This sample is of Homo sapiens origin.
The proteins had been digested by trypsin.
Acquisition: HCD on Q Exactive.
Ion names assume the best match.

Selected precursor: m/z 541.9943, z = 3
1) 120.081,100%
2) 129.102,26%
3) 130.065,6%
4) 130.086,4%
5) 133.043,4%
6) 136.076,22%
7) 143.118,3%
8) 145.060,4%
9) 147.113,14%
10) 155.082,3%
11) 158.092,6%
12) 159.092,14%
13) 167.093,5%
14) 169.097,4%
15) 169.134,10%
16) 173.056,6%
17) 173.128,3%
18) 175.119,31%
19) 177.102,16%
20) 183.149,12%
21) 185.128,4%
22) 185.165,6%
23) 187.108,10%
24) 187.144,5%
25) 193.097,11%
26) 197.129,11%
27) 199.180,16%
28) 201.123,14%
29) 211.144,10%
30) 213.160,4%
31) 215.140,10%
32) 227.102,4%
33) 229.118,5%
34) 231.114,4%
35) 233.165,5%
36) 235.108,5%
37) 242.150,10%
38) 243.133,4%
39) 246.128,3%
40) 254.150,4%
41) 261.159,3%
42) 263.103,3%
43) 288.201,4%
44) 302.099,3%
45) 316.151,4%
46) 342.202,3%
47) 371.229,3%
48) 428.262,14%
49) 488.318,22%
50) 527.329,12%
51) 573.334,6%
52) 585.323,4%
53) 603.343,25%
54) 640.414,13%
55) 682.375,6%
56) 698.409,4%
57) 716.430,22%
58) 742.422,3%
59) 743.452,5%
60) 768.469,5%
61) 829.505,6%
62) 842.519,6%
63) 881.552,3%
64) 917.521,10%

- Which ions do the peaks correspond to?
  175.119 y1 +R | 288.201 y2 +I | 488.318 y4 +SL | 603.343 y5 +D | 716.430 y6 +I | 829.505 y7 +L | 243.133 b2 +IE | 371.229 b3 +K | 585.323 b5 +VD | 698.409 b6 +L | 158.092 y1-NH3 | 215.140 a2 | 316.151 int(IDS) | 342.202 int(LID)

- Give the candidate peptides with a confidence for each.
  IEKVDLPLIDSLIR (prob. 99%)

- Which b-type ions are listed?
  b2, b3, b5 and b6.

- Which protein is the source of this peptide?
  Protein SAAL1 (SAAL1, Q96ER3), residues 345 to 358.

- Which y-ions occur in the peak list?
  y1, y2, y4, y5, y6 and y7.